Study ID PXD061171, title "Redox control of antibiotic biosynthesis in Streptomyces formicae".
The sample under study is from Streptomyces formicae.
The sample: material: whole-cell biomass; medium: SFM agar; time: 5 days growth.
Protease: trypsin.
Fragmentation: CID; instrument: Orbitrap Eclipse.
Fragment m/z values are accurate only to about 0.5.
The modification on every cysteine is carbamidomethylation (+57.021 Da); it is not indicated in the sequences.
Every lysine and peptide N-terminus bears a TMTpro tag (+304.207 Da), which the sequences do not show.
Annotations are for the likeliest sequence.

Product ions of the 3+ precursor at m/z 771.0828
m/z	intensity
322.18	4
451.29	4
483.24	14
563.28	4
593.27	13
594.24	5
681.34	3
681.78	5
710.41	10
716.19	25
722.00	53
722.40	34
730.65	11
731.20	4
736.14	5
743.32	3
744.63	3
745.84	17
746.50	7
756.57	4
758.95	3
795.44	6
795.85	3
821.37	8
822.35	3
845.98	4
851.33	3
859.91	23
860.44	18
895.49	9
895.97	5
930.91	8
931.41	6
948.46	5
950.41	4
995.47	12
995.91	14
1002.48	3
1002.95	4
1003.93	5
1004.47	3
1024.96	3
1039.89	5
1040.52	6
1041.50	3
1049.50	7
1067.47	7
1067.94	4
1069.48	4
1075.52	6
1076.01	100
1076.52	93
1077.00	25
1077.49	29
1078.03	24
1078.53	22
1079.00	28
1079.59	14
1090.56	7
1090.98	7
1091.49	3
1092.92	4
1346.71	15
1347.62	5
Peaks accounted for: 722.40 -> y6 | 716.19 -> b17+++ | 859.91 -> b13++ | 745.84 -> b11++ | 1346.71 -> y12 | 483.24 -> b6++ | 995.91 -> b16++ | 593.27 -> y5 | 710.41 -> b4 | 895.49 -> b14++ | 930.91 -> b15++ | 821.37 -> y7 | 1049.50 -> y9 | 795.44 -> b12++ | 1347.62 -> y12 M+1 | 594.24 -> y5 M+1 | 451.29 -> y3 | 950.41 -> y8 | 322.18 -> y2 | 563.28 -> b3 | 681.34 -> b10++ | 822.35 -> y7 M+1
First choice: GSNFVRPSIVEVEAAERF, 0.99
Monoisotopic mass: 2310.2293 Da; Intensity explained: 29%; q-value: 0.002; Stretches of unproven order: G1-N3, V5-R6, P7-I9